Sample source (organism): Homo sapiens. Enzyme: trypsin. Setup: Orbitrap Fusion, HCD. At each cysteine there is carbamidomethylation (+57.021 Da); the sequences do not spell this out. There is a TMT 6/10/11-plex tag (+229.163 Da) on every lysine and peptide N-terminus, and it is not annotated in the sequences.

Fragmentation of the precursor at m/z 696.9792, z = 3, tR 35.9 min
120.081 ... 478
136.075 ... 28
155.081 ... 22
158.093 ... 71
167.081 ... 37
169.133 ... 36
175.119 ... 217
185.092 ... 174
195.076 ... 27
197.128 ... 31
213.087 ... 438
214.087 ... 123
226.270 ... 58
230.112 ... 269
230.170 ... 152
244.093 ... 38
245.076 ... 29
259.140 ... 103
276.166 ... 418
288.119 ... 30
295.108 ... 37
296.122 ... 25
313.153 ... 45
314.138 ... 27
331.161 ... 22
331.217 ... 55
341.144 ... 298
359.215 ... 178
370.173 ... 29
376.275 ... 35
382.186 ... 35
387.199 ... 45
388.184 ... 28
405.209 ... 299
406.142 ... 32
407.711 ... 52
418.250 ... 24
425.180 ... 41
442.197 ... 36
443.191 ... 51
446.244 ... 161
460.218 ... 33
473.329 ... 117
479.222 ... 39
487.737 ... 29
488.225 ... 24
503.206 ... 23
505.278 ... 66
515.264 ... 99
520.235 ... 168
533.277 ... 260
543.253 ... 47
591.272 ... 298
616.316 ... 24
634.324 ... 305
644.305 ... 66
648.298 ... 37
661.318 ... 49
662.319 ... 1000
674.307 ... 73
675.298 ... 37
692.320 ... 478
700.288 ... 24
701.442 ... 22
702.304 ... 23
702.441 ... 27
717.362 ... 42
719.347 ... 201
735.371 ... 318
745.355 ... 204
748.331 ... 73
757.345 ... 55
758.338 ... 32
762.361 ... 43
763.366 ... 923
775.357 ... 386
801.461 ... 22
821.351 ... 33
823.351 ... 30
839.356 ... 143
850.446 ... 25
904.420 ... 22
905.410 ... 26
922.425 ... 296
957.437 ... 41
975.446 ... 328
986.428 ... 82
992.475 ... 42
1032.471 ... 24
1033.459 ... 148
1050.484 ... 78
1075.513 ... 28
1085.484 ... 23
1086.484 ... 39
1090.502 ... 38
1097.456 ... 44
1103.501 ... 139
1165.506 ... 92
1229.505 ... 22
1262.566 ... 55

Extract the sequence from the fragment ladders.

Precursor m/z = 696.9792, charge = 3+, neutral mass = 2087.916 Da.

y ladder from the C-terminus, baseline water + proton = 19.018:
y1 175.119: +156.101 = R
y2 276.166: +101.047 = T
y3 405.209: +129.043 = E
y4 520.235: +115.026 = D
y5 591.272: +71.037 = A
y6 692.320: +101.048 = T
y7 839.356: +147.036 = M(+15.99)
y8 986.428: +147.072 = F
y10 1229.505: +243.077 = a gap, perhaps D + Q, or E + N
From the end of the y ladder to the whole peptide (MH+): 859.42 = unidentified residues

b ions, from the N-terminus, starting at a proton (1.007):
b1 359.215: +358.208 = E with the terminal +229.16
b2 446.244: +87.029 = S
b3 533.277: +87.033 = S
b4 662.319: +129.042 = E
b5 763.366: +101.047 = T
b7 975.446: +212.080 = a gap, perhaps D + P
b8 1103.501: +128.055 = Q

The complement of y 1229.505 lies 97.06 from b 763.366: P
The complement of y 1229.505 lies 115.02 from b 975.446: D

The peptide ESSETPDQFM[Oxidation]TADETR is the match, with a theoretical mass of 2087.916 Da.

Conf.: 99%
Fragment ions:
| m/z | ion |
|---|---|
| 120.081 | Imm-F |
| 158.093 | y1-NH3 |
| 175.119 | y1 |
| 185.092 | internal PD-CO |
| 213.087 | internal PD |
| 230.170 | tag ion |
| 244.093 | internal DQ |
| 245.076 | internal DE |
| 259.140 | y2-NH3 |
| 276.166 | y2 |
| 288.119 | internal TAD |
| 331.217 | a1 |
| 341.144 | internal PDQ |
| 359.215 | b1 |
| 387.199 | y3-H2O |
| 388.184 | y3-NH3 |
| 405.209 | y3 |
| 418.250 | a2 |
| 446.244 | b2 |
| 503.206 | y4-NH3 |
| 505.278 | a3 |
| 515.264 | b3-H2O |
| 520.235 | y4 |
| 533.277 | b3 |
| 591.272 | y5 |
| 634.324 | a4 |
| 644.305 | b4-H2O |
| 662.319 | b4 |
| 674.307 | y6-H2O |
| 675.298 | y6-NH3 |
| 692.320 | y6 |
| 735.371 | a5 |
| 745.355 | b5-H2O |
| 763.366 | b5 |
| 775.357 | y7-CH4SO |
| 821.351 | y7-H2O |
| 839.356 | y7 |
| 922.425 | y8-CH4SO |
| 957.437 | b7-H2O |
| 975.446 | b7 |
| 986.428 | y8 |
| 1050.484 | y9-CH4SO |
| 1075.513 | a8 |
| 1085.484 | b8-H2O |
| 1086.484 | b8-NH3 |
| 1097.456 | y9-NH3 |
| 1103.501 | b8 |
| 1165.506 | y10-CH4SO |
| 1229.505 | y10 |
| 1262.566 | y11-CH4SO |